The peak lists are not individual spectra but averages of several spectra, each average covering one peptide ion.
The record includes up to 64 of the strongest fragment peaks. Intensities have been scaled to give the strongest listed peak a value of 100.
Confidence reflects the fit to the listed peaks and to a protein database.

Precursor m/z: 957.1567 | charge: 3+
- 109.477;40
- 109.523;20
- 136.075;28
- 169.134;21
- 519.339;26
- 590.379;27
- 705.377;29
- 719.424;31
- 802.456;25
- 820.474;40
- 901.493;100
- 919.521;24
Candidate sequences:
1) [iTRAQ8plex]-TIAETVGNTVDEN[Deamidated]GYVPVIC[Carbamidomethyl]GLSR	0.75
2) [iTRAQ8plex]-TIAETVGN[Deamidated]TVDENGYVPVIC[Carbamidomethyl]GLSR	0.15
The doubt is over which residue is modified.
Peak assignments for the first candidate:
- y8, 901.493
- b5, 820.474
- b4, 719.424
- y6, 705.377
- Y immonium, 136.075
- b3, 590.379
- b2, 519.339
- b5-18, 802.456
- b6, 919.521

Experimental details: Taxon: Arabidopsis thaliana. MS2 fragmentation method: HCD.